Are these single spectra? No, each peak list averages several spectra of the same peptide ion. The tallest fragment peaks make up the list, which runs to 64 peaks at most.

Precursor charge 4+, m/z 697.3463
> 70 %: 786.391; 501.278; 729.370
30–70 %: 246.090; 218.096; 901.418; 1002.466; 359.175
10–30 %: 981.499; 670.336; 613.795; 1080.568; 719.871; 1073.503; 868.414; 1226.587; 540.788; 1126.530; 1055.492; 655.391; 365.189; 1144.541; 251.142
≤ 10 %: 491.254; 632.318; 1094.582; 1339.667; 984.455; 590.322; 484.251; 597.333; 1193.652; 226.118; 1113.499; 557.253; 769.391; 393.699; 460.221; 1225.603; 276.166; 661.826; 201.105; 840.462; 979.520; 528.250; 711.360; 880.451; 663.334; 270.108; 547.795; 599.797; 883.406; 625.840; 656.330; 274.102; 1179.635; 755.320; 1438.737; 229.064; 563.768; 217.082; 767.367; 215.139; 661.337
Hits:
1. NMITGAAQM(+57.02)DGAILVVAATDGPMPQTR - 0.80
2. NMITGAAQMD(+57.02)GAILVVAATDGPMPQTR - 0.10
Marked peaks for the first candidate:
internal IT	215.14
internal TD	217.08
a_2	218.10
internal PQ	226.12
b_2-NH3	229.06
b_2	246.09
y_4 2+	251.14
internal DGP	270.11
internal TDG	274.10
y_2	276.17
b_3	359.18
y_6 2+	365.19
y_7 2+	393.70
b_4	460.22
y_4-NH3	484.25
y_4	501.28
y_10-H2O 2+	528.25
y_11-H2O 2+	563.77
y_12-NH3 2+	613.80
y_5	632.32
y_13-NH3 2+	663.33
y_6-H2O	711.36
y_14-NH3 2+	719.87
y_6	729.37
y_7	786.39
y_8-H2O	883.41
y_8	901.42
y_9-H2O	984.46
y_9	1002.47
y_10-H2O	1055.49
y_10	1073.50
y_11-H2O	1126.53
y_11	1144.54
y_12-H2O	1225.60
y_12-NH3	1226.59
y_14-NH3	1438.74

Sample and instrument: Source organism: Escherichia coli. Peptide fragmentation: HCD.